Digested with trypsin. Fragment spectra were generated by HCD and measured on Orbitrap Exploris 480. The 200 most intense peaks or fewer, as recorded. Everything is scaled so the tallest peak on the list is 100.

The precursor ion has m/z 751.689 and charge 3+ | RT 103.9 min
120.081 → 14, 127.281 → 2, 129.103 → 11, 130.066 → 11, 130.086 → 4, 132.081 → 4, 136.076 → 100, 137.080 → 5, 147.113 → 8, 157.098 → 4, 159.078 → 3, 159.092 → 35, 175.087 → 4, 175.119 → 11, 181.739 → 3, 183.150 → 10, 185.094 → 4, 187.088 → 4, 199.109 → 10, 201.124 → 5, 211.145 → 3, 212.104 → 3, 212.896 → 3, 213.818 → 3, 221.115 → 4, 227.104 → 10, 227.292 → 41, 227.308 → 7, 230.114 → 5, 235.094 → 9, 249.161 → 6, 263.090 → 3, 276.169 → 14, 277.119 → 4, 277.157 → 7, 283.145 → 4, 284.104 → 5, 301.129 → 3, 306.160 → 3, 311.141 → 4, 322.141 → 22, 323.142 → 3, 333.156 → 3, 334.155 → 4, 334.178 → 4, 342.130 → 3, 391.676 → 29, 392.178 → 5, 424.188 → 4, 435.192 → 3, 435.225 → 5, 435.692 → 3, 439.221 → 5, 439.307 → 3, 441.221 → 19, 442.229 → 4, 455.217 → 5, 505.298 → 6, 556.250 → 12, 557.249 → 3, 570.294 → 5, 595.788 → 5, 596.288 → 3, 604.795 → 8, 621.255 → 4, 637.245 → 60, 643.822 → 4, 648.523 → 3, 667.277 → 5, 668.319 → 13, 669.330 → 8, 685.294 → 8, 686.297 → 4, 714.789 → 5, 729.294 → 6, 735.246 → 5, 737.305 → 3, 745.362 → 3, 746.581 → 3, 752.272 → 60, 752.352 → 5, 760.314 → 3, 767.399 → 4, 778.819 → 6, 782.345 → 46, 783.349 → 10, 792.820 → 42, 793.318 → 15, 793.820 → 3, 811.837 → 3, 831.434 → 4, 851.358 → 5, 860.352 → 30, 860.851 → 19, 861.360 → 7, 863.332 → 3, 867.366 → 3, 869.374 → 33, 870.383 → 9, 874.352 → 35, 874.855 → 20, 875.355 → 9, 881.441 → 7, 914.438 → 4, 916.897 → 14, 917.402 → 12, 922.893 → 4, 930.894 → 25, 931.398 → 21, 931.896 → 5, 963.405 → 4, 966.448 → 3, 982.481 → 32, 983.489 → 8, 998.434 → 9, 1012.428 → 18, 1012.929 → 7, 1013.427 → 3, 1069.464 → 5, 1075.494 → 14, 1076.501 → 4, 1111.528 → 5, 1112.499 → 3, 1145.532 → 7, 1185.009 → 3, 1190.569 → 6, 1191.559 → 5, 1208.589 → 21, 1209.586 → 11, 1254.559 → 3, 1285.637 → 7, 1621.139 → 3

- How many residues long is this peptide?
  It contains 18 residues.

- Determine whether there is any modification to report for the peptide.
  Negative.

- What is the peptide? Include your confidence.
  TGYLYFWNPETNVTQYEK, probability 0.99

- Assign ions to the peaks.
  147.113 y1, 439.221 y3, 668.319 y5, 767.399 y6, 881.441 y7, 441.221 y7++, 982.481 y8, 1111.528 y9, 1208.589 y10, 604.795 y10++, 966.448 y15++, 159.078 b2, 322.141 b3, 435.225 b4, 745.362 b6, 129.103 y1-H2O, 130.086 y1-NH3, 130.066 y2-NH3++, 1190.569 y10-H2O, 595.788 y10-H2O++, 1254.559 b10-NH3, 334.178 internal GYL, 120.081 F immonium, 136.076 Y immonium, 159.092 W immonium, 137.080 Y immonium iso1, 323.142 b3 iso1, 596.288 y10-H2O++ iso1, 983.489 y8 iso1, 1209.586 y10 iso1

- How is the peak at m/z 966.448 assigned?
  m/z 966.448 is assigned as y15++, that is, the last 15 residues (LYFWNPETNVTQYEK), charge 2+.